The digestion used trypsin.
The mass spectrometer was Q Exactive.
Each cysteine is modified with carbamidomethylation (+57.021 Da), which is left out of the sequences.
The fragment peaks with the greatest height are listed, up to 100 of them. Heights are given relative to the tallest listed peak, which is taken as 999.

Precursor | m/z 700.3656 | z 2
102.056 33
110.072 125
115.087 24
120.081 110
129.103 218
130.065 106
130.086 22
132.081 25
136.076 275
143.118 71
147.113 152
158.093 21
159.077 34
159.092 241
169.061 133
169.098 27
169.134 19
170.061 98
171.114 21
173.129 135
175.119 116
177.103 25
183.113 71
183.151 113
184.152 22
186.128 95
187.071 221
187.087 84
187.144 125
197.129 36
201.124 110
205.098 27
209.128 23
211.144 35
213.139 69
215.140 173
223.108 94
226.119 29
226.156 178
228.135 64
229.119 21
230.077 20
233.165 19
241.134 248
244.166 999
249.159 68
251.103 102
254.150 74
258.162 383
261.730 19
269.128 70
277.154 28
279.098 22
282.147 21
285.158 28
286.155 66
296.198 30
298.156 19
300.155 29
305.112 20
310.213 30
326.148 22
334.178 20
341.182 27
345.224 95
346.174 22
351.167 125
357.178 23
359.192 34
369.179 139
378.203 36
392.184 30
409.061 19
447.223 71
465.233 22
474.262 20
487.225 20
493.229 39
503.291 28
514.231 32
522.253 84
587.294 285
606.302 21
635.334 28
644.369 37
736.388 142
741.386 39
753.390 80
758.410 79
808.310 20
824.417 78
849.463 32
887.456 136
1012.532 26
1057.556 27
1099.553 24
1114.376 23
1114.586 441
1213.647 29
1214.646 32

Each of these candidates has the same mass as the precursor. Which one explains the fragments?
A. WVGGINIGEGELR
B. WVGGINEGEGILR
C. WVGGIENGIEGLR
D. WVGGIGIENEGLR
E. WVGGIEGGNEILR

WVGGIENGIEGLR, option C. b and y ions matched in the spectrum: 7 for A, 7 for B, 10 for C, 8 for D and 8 for E.

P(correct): 0.90
Peaks accounted for: imm. E = 102.056 | y_1-NH3 = 158.093 | imm. W = 159.092 | y_1 = 175.119 | int GGI = 228.135 | a_2 = 258.162 | b_2 = 286.155 | int GIE = 300.155 | y_3 = 345.224 | int IEN = 357.178 | y_4 = 474.262 | y_6 = 644.369 | y_7-NH3 = 741.386 | y_7 = 758.410 | y_8 = 887.456 | y_10 = 1057.556 | y_11 = 1114.586 | y_12 = 1213.647 | y_12 13C = 1214.646